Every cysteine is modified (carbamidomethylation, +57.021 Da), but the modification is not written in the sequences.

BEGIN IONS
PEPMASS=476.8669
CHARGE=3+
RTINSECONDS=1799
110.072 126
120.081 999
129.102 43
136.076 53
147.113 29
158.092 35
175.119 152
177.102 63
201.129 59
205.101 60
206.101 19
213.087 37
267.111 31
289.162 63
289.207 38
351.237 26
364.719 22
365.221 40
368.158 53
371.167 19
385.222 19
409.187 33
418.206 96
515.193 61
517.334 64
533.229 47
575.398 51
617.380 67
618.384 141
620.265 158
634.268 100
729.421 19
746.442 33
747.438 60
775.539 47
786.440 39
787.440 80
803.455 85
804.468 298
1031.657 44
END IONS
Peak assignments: 175.119 (y1) | 289.162 (y2) | 418.206 (y3) | 533.229 (y4) | 620.265 (y5) | 368.158 (b3) | 515.193 (b4) | 158.092 (y1-NH3) | 213.087 (b2-H2O) | 267.111 (internal EH) | 110.072 (H immonium) | 120.081 (F immonium)
What it could be:
1) TEHM[+15.9949]FFSDENR (99%)
Elemental formula: C60H85N17O22S; Mass error: +0.9 ppm; Bonds covered: 7 of 10; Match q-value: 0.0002; From protein: Pyruvate, phosphate dikinase (ppdK, S6A7V9); Order taken from the database: T1-H3

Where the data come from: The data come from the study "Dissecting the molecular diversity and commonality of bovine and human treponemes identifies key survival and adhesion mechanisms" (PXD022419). Recorded for this sample: organism: Treponema pedis; material: cell pellet. For digestion, trypsin was used. MS instrument: Q Exactive.